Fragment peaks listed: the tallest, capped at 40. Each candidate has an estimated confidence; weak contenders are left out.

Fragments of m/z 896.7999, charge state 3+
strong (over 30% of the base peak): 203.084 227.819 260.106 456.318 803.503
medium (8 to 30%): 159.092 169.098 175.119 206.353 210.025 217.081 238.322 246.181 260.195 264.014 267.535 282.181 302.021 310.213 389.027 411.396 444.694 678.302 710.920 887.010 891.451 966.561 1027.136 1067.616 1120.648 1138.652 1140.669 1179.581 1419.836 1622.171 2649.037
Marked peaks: 246.181 y2, 260.106 b2, 282.181 internal PAL, 310.213 internal PIV, 456.318 y4, 803.503 y7, 966.561 y8, 1067.616 y9, 1120.648 y10-H2O, 1138.652 y10, 1419.836 y13
Proposed sequence: MQVTYTLTDESPALATYSFLPIVK - good
PTMs: none; Elemental formula: C124H194N26O38S; Precursor mass error: +0.4 ppm; Residues the ladder does not order: M1-Q2, V3-S11, P12-L14, S18-L20, P21-I22, V23-K24

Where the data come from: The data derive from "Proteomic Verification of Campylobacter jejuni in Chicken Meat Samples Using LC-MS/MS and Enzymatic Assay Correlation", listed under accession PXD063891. The origin of the sample is Campylobacter jejuni. Sample conditions: material: bacterial colonies isolated from retail chicken meat; medium: selective agar, microaerobic, 37 °C; extract: whole-cell lysate, in-gel trypsin digest. Cleaved with trypsin. The instrument in this experiment was Orbitrap Exploris 240.